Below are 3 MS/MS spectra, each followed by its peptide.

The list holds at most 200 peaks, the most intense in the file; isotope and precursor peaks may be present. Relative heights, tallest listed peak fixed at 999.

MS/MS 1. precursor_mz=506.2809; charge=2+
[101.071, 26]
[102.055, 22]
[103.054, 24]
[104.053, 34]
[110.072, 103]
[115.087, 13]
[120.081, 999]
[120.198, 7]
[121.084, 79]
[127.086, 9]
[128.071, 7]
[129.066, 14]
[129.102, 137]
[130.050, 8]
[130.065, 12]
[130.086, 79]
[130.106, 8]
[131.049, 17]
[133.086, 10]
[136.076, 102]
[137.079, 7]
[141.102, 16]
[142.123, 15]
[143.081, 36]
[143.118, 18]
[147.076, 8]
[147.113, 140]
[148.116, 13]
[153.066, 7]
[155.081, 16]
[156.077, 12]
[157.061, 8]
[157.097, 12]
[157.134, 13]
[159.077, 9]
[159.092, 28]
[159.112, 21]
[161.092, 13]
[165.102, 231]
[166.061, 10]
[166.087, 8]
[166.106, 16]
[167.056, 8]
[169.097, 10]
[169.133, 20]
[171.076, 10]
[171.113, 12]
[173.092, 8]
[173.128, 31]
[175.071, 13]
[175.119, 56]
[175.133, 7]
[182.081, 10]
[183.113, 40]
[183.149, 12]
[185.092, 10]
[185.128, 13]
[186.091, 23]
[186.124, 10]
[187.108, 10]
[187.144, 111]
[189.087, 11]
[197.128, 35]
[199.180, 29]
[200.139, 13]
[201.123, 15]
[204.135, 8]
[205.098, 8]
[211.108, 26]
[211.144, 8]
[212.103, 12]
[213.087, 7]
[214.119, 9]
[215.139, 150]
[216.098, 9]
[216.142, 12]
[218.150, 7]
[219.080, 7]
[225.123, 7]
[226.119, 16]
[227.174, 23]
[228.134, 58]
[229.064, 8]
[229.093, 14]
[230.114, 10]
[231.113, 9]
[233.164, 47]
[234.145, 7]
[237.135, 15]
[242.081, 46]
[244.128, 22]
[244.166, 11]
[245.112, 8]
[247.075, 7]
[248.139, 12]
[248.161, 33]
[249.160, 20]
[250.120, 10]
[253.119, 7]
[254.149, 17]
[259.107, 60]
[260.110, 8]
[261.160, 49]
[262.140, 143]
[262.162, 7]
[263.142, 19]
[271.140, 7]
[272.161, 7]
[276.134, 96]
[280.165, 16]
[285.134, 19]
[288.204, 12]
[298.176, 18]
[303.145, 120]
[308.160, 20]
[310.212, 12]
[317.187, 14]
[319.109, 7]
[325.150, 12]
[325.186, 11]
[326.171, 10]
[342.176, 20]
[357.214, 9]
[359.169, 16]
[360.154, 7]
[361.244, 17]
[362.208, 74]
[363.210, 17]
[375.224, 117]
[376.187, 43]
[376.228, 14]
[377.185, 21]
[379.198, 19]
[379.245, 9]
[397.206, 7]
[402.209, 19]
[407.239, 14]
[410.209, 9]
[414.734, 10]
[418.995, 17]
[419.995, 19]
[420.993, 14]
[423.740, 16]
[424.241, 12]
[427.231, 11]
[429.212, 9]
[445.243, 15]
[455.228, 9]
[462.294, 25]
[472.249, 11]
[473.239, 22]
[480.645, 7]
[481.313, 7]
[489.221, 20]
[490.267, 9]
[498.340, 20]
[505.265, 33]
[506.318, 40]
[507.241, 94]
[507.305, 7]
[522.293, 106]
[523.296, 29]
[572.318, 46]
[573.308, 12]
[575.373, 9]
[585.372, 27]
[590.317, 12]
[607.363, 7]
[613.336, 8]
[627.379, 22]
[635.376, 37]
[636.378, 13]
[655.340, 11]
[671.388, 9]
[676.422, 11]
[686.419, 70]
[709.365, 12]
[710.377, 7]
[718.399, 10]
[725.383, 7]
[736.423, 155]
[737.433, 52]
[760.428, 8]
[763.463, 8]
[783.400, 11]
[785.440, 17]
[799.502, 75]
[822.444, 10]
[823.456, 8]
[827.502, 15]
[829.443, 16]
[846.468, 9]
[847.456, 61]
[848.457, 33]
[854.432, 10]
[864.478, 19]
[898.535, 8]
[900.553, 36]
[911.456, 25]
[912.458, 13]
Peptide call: FQTLFLDK [0.99]
Calculated monoisotopic mass: 1010.5437 Da; Share of listed intensity explained: 52%; Protein match: Large subunit GTPase 1 homolog (Ns3, Q9W590); Organism: Drosophila melanogaster; Neutral mass: 1010.547 Da
Fragment assignments: 101.071 imm(Q); 120.081 imm(F); 121.084 imm(F) 13C; 129.102 y1-H2O; 130.086 y1-NH3; 147.113 y1; 148.116 y1 13C; 187.144 int TL-CO; 197.128 int TL-H2O; 212.103 int QT-H2O; 215.139 int TL; 216.142 int TL 13C; 230.114 int QT; 233.164 int LF-CO; 244.128 y2-H2O; 245.112 y2-NH3; 248.139 a2; 259.107 b2-NH3; 260.110 b2-NH3 13C; 261.160 int LF; 262.140 y2; 262.162 int LF 13C; 263.142 y2 13C; 276.134 b2; 357.214 y3-H2O; 359.169 b3-H2O; 360.154 b3-NH3; 362.208 int TLF; 363.210 int TLF 13C; 375.224 y3; 376.187 int FLD; 376.228 y3 13C; 377.185 b3; 423.740 y7-H2O++; 424.241 y7-H2O++ 13C; 473.239 b4-NH3; 490.267 b4; 522.293 y4; 523.296 y4 13C; 635.376 y5; 636.378 y5 13C; 736.423 y6; 737.433 y6 13C; 846.468 y7-H2O; 847.456 y7-NH3; 848.457 y7-NH3 13C; 864.478 y7

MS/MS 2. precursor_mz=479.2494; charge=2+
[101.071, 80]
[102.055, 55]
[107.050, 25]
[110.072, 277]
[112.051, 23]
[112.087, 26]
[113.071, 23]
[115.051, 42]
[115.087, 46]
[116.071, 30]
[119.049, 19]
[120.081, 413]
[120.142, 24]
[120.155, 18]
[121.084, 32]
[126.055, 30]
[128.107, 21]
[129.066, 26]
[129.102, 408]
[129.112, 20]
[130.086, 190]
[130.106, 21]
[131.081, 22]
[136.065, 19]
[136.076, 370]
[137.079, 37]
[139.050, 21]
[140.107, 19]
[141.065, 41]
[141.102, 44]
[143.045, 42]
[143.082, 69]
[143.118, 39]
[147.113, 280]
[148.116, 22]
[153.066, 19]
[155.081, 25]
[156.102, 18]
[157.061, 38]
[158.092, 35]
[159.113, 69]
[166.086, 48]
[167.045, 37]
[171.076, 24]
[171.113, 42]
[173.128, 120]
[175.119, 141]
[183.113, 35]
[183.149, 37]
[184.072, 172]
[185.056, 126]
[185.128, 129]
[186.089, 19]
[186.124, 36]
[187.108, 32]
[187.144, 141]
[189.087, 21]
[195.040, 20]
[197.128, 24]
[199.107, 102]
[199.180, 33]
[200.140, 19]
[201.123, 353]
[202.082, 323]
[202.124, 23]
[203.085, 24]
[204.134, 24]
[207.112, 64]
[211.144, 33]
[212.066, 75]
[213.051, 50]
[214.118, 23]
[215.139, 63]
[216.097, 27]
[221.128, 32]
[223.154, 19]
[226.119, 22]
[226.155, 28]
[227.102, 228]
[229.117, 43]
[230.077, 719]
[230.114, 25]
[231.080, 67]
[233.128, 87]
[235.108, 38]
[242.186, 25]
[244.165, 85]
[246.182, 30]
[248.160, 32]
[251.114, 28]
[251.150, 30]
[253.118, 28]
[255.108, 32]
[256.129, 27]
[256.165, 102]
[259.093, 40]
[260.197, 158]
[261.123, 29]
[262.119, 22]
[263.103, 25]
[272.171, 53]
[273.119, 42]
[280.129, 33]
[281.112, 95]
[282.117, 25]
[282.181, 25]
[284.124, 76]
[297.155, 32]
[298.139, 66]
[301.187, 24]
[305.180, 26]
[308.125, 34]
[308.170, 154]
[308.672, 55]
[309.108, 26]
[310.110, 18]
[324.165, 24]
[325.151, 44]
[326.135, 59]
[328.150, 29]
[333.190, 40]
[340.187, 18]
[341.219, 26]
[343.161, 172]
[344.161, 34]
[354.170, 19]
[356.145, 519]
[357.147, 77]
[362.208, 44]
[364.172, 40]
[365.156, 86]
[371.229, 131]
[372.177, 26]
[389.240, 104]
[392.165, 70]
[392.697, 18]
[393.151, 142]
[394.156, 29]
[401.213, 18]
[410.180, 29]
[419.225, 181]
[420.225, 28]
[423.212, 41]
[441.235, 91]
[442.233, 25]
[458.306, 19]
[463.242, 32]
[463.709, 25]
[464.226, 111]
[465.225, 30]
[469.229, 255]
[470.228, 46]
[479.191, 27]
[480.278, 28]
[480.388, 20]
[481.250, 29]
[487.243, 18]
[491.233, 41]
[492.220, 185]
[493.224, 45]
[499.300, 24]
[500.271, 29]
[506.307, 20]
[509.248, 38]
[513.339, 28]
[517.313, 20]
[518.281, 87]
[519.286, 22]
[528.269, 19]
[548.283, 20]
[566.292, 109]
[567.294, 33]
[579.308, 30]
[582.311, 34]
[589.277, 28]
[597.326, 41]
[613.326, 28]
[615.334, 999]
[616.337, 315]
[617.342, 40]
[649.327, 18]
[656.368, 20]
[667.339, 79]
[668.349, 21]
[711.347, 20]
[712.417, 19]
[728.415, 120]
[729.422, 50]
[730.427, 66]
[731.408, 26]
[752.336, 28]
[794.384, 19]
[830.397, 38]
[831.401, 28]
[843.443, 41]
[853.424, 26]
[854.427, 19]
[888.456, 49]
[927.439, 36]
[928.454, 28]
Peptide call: NDIPEELK [0.99]
Calculated monoisotopic mass: 956.4815 Da; Share of listed intensity explained: 42%; Neutral mass: 956.484 Da
Fragment assignments: 102.055 imm(E); 129.102 y1-H2O; 130.086 y1-NH3; 130.106 y1-H2O 13C; 147.113 y1; 148.116 y1 13C; 202.082 a2; 203.085 a2 13C; 212.066 b2-H2O; 213.051 b2-NH3; 230.077 b2; 231.080 b2 13C; 242.186 y2-H2O; 260.197 y2; 308.170 y5++; 308.672 y5++ 13C; 325.151 b3-H2O; 326.135 b3-NH3; 340.187 int IPE; 343.161 b3; 344.161 b3 13C; 356.145 int PEE; 357.147 int PEE 13C; 371.229 y3-H2O; 372.177 int EEL; 389.240 y3; 469.229 int IPEE; 470.228 int IPEE 13C; 500.271 y4-H2O; 518.281 y4; 519.286 y4 13C; 597.326 y5-H2O; 615.334 y5; 616.337 y5 13C; 617.342 y5 13C2; 728.415 y6; 729.422 y6 13C; 843.443 y7

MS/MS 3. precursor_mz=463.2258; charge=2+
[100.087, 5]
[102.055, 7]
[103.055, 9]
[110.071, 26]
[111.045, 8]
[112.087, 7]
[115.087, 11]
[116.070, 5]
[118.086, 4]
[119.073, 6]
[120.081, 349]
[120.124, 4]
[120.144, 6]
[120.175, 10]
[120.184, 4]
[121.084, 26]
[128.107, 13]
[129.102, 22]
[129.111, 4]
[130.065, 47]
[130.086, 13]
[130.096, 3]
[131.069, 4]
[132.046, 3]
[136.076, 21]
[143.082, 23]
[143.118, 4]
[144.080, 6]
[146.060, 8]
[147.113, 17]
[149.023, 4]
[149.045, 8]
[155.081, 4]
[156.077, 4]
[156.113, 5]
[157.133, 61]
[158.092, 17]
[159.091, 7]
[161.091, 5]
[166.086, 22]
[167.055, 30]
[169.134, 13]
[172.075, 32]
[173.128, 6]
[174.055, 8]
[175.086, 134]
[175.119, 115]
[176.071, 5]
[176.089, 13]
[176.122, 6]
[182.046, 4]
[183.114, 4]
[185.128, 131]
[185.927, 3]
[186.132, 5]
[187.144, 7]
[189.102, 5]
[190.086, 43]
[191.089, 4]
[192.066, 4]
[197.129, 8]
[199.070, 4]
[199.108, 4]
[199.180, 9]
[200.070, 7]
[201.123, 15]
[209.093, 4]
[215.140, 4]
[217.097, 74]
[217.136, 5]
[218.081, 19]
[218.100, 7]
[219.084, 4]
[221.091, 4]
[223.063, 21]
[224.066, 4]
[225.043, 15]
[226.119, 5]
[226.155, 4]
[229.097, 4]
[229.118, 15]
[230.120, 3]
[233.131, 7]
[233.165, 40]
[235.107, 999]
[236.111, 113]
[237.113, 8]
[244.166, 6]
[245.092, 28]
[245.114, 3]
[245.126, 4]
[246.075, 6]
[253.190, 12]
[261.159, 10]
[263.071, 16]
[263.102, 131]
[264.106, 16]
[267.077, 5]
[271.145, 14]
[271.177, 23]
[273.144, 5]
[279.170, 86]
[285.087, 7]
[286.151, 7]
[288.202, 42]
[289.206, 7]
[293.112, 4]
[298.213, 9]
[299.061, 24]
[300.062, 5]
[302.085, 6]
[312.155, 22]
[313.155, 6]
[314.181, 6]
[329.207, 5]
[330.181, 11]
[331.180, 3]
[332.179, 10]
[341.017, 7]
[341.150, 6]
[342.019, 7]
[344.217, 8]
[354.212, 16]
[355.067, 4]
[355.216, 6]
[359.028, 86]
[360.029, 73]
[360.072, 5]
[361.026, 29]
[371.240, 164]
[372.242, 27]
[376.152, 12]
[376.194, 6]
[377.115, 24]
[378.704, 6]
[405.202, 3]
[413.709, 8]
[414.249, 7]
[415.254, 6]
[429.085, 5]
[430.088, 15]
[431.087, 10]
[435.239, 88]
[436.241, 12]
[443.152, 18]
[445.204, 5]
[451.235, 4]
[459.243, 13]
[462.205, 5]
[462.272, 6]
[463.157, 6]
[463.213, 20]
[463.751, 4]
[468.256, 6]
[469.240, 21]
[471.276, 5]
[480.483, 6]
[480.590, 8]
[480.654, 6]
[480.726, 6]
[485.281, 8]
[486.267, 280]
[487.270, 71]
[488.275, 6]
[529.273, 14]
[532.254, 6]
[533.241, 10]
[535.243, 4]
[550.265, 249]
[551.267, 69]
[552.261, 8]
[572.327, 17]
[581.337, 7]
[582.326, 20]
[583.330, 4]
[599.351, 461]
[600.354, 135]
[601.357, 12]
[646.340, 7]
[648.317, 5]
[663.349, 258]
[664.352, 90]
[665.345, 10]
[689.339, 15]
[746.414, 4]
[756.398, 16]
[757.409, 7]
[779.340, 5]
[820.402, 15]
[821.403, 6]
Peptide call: DFLDM[Oxidation]LR [0.99]
Calculated monoisotopic mass: 924.4375 Da; Share of listed intensity explained: 66%; Neutral mass: 924.437 Da
Fragment assignments: 112.087 imm(R-NH3); 120.081 imm(F); 158.092 y1-NH3; 175.119 y1; 176.122 y1 13C; 201.123 int LD-CO; 229.118 int LD; 230.120 int LD 13C; 233.165 int FL-CO; 235.107 a2; 236.111 a2 13C; 237.113 a2 13C2; 245.092 b2-H2O; 261.159 int FL; 263.071 int DM[Oxidation]; 263.102 b2; 264.106 b2 13C; 271.177 y2-NH3; 288.202 y2; 289.206 y2 13C; 332.179 y5++; 371.240 y3-CH4SO; 372.242 y3-CH4SO 13C; 376.152 int LDM[Oxidation]; 435.239 y3; 436.241 y3 13C; 486.267 y4-CH4SO; 487.270 y4-CH4SO 13C; 488.275 y4-CH4SO 13C2; 532.254 y4-H2O; 533.241 y4-NH3; 550.265 y4; 551.267 y4 13C; 599.351 y5-CH4SO; 600.354 y5-CH4SO 13C; 601.357 y5-CH4SO 13C2; 663.349 y5; 664.352 y5 13C; 746.414 y6-CH4SO

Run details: Organism: Drosophila melanogaster. Digestion protease: trypsin. Acquisition details: instrument Q Exactive, fragmentation HCD.